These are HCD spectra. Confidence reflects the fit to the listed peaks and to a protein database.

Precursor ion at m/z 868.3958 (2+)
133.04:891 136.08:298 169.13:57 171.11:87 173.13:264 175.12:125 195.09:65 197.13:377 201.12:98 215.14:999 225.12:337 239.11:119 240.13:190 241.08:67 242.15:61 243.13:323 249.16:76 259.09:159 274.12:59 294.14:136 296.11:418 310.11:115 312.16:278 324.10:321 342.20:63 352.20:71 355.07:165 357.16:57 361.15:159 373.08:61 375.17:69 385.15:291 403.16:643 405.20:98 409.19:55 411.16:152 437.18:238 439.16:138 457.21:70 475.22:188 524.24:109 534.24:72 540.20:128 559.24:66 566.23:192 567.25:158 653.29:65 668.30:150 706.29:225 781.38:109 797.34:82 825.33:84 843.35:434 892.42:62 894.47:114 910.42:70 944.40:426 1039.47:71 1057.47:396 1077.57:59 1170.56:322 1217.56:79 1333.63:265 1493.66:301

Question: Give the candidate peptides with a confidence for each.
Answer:
- [Acetyl]-SLC[Carbamidomethyl]YIITHGDEKEE - 99%

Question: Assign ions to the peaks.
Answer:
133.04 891 imm C(cam)
136.08 298 imm Y
169.13 57 ?
171.11 87 ?
173.13 264 ?
175.12 125 ?
195.09 65 int HG
197.13 377 ?
201.12 98 ?
215.14 999 a2
225.12 337 b2-H2O
239.11 119 int TH
240.13 190 ?
241.08 67 ?
242.15 61 ?
243.13 323 b2
249.16 76 ?
259.09 159 y2-H2O
274.12 59 int LC[Carbamidomethyl]
294.14 136 ?
296.11 418 int C[Carbamidomethyl]Y-CO
310.11 115 int HGD
312.16 278 ?
324.10 321 int C[Carbamidomethyl]Y
342.20 63 ?
352.20 71 int ITH
355.07 165 ?
357.16 57 ?
361.15 159 ?
373.08 61 ?
375.17 69 a3
385.15 291 b3-H2O
403.16 643 b3
405.20 98 y3
409.19 55 ?
411.16 152 int THGD
437.18 238 int LC[Carbamidomethyl]Y
439.16 138 int HGDE
457.21 70 ?
475.22 188 ?
524.24 109 ?
534.24 72 y4
540.20 128 ?
559.24 66 ?
566.23 192 b4
567.25 158 ?
653.29 65 ?
668.30 150 ?
706.29 225 y6
781.38 109 ?
797.34 82 ?
825.33 84 y7-H2O
843.35 434 y7
892.42 62 ?
894.47 114 ?
910.42 70 ?
944.40 426 y8
1039.47 71 y9-H2O
1057.47 396 y9
1077.57 59 ?
1170.56 322 y10
1217.56 79 ?
1333.63 265 y11
1493.66 301 y12